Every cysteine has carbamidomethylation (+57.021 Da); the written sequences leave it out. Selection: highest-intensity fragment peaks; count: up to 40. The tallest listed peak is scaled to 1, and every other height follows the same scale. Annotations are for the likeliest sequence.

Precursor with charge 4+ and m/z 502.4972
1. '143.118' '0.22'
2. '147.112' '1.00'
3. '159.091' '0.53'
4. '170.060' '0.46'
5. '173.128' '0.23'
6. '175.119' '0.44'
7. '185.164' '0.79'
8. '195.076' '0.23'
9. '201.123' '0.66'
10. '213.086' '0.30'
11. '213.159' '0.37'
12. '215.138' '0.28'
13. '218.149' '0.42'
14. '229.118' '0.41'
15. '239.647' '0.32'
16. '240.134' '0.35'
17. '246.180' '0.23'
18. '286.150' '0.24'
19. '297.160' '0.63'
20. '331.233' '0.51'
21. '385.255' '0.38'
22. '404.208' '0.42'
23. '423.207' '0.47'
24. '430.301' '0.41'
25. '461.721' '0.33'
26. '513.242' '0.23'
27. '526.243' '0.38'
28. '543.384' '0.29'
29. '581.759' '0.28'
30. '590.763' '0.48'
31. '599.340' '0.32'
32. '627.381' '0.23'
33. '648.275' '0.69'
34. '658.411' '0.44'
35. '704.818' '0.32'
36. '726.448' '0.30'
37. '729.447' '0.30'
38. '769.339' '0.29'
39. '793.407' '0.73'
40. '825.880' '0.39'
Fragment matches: y1 +R (175.119), y3++ +RF (239.647), y4++ +D (297.160), y6++ +VD (404.208), y7++ +D (461.721), y8++ +E (526.243), y9++ +E (590.763), y10++ +D (648.275), y11++ +I (704.818), y12++ +E (769.339), y13++ +I (825.880), b2 +VE (229.118), b5 +KIE (599.340), y9-H2O++ (581.759), a2 (201.123)
First choice: VEKIEIDEEDVDDRFR
Probability correct: 99%
Modifications: none
Elemental formula: C85H135N23O33
Precursor mass error: +0.2 ppm
Intensity explained: 39%
Bonds covered: 12 of 15
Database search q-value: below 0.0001
Protein: Calpain-2 catalytic subunit (CAPN2, A0A671TFU1)
Position in protein: 517-532
Taxon: Sparus aurata
Stretches of unproven order: V1-E2, V11-D12, R14-F15

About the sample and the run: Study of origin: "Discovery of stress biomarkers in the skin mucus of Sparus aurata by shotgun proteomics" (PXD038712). The sample was sourced from Sparus aurata. Proteins were proteolysed with trypsin. The measurements were made on Q Exactive.